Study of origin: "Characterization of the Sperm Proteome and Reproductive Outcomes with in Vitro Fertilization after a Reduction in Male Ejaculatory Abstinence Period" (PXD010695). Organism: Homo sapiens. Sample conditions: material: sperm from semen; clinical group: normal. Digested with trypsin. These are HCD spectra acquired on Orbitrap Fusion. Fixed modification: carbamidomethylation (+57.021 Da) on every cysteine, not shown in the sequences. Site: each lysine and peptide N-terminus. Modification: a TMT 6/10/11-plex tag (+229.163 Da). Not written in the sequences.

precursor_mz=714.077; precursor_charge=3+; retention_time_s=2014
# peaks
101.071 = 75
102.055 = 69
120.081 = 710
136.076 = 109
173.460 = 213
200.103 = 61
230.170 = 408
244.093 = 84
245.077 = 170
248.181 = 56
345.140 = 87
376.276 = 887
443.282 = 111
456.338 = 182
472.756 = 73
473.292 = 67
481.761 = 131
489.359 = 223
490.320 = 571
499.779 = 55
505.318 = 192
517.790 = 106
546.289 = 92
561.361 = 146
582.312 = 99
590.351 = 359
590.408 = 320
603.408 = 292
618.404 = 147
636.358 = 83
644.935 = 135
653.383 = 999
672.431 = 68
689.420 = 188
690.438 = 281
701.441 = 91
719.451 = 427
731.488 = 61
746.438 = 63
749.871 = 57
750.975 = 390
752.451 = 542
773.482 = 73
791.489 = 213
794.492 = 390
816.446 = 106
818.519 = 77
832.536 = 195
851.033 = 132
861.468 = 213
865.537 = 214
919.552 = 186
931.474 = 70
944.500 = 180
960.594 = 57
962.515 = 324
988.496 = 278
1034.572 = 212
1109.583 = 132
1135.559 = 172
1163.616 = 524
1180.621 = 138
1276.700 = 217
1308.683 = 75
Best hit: FLAQGDTFAQLETLK (prob. 99%)
Elemental formula: C93[13C]8H160N20[15N]2O28 | Explained intensity: 41% | Bonds covered: 13 of 14 | From protein: Outer dynein arm-docking complex subunit 3 (ODAD3, A5D8V7) | Protein positions: 378-392 | Taxon: Homo sapiens | Observed mass: 2139.209 Da
Annotation: 376.276 = y1, 120.081 = immonium F, 490.320 = b2, 719.451 = y4, 230.170 = intact tag, 962.515 = b7, 590.408 = y3, 489.359 = y2, 861.468 = b6, 832.536 = y5, 689.420 = b4, 944.500 = b7-H2O, 561.361 = b3, 1180.621 = b9, 1109.583 = b8, 701.441 = y4-H2O, 1308.683 = b10, 101.071 = immonium Q, 102.055 = immonium E, 746.438 = b5, 200.103 = internal-AQ, 960.594 = y6